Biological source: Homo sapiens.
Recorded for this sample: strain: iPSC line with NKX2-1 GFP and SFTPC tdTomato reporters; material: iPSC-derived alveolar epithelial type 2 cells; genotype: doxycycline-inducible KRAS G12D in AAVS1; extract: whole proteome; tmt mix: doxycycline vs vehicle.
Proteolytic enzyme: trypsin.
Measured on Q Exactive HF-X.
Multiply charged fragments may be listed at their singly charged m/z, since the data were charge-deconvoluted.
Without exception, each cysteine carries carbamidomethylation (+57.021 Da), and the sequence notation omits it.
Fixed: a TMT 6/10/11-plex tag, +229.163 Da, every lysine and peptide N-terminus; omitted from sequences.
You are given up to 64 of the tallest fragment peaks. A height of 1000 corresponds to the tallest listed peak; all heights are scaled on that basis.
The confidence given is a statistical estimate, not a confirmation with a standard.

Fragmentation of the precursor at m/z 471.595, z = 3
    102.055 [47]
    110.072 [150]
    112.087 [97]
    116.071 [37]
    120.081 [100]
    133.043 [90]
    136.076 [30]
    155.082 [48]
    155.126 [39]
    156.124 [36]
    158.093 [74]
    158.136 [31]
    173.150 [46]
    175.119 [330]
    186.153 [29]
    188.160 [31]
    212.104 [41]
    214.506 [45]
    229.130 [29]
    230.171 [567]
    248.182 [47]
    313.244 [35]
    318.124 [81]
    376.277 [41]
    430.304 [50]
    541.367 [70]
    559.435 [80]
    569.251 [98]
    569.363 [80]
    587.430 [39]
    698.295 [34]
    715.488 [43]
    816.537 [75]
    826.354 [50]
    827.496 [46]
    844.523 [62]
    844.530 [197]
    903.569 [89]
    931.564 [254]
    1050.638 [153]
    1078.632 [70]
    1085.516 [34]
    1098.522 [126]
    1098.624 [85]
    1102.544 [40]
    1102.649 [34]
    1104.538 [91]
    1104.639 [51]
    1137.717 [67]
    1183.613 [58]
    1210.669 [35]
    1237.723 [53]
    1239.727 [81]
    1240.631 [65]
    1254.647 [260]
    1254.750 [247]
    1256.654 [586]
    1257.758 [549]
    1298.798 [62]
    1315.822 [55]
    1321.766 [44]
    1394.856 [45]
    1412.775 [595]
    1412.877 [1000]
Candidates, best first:
  KQESFCR (prob. 0.99)
Modified residues: only the fixed ones | Elemental formula: C55[13C]8H103N15[15N]2O17S | Matched intensity: 40% | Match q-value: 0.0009 | Protein match: GRIP1-associated protein 1 (GRIPAP1, Q4V328) | Protein's organism: Homo sapiens | Neutral mass: 1411.763 Da | Stretches of unproven order: none
Assignments: 102.06 Imm-E, 112.09 Imm-R-NH3, 120.08 Imm-F, 133.04 Imm-C(cam), 158.09 y1-NH3, 175.12 y1, 230.17 intact tag, 318.12 y2-NH3, 559.44 a1, 569.25 y4, 587.43 b1, 698.30 y5, 715.49 b2, 816.54 a3, 826.35 y6, 844.53 b3, 903.57 a4, 931.56 b4, 1050.64 a5, 1078.63 b5, 1412.78 precursor